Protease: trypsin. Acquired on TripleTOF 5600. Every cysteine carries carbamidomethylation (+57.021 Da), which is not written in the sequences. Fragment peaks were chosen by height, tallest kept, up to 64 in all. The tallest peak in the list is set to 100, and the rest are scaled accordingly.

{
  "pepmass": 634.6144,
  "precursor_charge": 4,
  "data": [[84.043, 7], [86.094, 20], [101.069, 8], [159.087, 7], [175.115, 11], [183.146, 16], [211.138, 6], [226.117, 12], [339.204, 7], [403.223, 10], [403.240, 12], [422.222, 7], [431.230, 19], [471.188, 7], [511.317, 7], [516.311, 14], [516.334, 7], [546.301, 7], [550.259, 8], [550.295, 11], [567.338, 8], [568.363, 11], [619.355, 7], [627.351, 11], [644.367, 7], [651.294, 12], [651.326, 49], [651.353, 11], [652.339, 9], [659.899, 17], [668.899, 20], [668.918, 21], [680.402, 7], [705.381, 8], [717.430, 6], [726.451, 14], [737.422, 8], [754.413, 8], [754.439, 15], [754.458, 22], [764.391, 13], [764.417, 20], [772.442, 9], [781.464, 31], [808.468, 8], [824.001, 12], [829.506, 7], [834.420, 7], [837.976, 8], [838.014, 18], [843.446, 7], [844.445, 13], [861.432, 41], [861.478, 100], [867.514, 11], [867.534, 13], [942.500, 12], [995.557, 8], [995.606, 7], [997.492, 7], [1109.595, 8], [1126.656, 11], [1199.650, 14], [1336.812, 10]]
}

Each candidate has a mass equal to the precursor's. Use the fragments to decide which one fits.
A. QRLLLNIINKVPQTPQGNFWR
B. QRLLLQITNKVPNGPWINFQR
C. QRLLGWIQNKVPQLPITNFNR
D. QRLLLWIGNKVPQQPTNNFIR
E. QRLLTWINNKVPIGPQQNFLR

C, sequence QRLLGWIQNKVPQLPITNFNR.

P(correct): 0.99
Marked peaks: L/I immonium = 86.09, a1 = 101.07, int PQL = 339.20, y7-18^2 = 422.22, y7^2 = 431.23, b9-18^2 = 546.30, b5 = 568.36, b10^2 = 619.36, y5 = 651.33, b11-18^2 = 659.90, b11^2 = 668.90, b12^2 = 717.43, b6-17 = 737.42, b6 = 754.44, y6 = 764.42, b13-18^2 = 772.44, b13^2 = 781.46, y7-18 = 843.45, y7-17 = 844.45, b7 = 867.51, y10 = 1199.65